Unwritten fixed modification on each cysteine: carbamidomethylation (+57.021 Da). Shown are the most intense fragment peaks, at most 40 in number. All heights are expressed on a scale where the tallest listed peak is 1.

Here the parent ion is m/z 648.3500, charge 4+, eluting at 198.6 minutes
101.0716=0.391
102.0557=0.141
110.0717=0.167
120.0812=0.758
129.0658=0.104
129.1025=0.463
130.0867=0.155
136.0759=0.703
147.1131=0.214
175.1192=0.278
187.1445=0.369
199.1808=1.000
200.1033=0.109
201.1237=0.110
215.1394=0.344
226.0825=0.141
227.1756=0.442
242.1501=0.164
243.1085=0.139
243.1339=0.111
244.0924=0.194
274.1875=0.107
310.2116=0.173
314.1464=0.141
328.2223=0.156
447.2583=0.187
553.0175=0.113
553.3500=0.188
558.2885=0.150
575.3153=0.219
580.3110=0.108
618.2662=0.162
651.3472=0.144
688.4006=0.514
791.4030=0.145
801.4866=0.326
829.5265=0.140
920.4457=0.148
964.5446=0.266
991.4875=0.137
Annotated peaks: 147.11 y1; 447.26 y4; 575.32 y5; 688.40 y6; 801.49 y7; 964.54 y8; 227.18 b2; 328.22 b3; 129.10 y1-H2O; 130.09 y1-NH3; 558.29 y5-NH3; 310.21 b3-H2O; 199.18 a2; 187.14 internal IT-CO; 200.10 internal AQ; 215.14 internal IT; 242.15 internal QI; 243.11 internal QN; 244.09 internal QD; 101.07 Q immonium; 136.08 Y immonium
Proposed sequence: IITITGTQDQIQN(deam)AQYLLQNSVK - 20%; IITITGTQDQIQ(deam)NAQYLLQNSVK - 15%; IITITGTQDQ(deam)IQNAQYLLQNSVK - 15%; IITITGTQDQIQNAQ(deam)YLLQNSVK - 15%
Too few site-determining ions to place the modification firmly.
Measured neutral mass: 2589.371 Da

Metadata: This sample is of Homo sapiens origin. Conditions of this sample: material: peripheral blood mononuclear cells; treatment: inflammatory stimulation plus dexamethasone; extract: nuclear proteins; method: Q Exactive LC-MS/MS. Proteins were proteolysed with trypsin. Fragmentation technique: HCD.